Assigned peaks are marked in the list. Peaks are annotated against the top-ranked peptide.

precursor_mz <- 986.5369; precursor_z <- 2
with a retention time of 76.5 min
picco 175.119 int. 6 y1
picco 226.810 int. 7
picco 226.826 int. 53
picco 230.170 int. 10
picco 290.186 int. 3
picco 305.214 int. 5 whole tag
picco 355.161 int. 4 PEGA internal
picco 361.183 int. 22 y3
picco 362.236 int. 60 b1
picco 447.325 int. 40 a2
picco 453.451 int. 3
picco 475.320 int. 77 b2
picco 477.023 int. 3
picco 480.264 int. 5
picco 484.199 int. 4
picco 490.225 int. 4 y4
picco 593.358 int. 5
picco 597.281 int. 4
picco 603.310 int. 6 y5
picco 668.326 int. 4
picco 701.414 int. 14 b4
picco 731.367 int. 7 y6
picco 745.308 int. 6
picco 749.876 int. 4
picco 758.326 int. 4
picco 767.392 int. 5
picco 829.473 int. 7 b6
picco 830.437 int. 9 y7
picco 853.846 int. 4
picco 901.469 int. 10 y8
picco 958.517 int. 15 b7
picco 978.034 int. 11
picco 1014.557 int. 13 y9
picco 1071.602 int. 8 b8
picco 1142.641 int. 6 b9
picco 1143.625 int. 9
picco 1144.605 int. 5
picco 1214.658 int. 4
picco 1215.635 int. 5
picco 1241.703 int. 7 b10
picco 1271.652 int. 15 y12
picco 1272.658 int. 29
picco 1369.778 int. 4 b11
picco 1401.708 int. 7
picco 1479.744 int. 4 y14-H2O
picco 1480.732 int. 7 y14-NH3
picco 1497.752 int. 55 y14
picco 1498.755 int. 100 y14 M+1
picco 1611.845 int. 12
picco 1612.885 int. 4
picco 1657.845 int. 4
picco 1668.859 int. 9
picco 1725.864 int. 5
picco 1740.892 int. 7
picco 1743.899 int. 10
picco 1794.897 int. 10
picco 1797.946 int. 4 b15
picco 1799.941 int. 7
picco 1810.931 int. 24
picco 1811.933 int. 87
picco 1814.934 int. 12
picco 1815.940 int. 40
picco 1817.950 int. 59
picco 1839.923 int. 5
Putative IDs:
* [+304.2071]-GLPEGAEIAVQLEGER - 0.99
Mods: a TMTpro tag on the N-terminus
Molecular formula: C79[13C]7H143N21[15N]2O29
Calculated mass: 1971.0598 Da
Cleavages seen: 12 of 15
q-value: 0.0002
Neutral mass: 1971.059 Da

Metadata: Proteolysis: trypsin. The measurements were made on Orbitrap Fusion Lumos.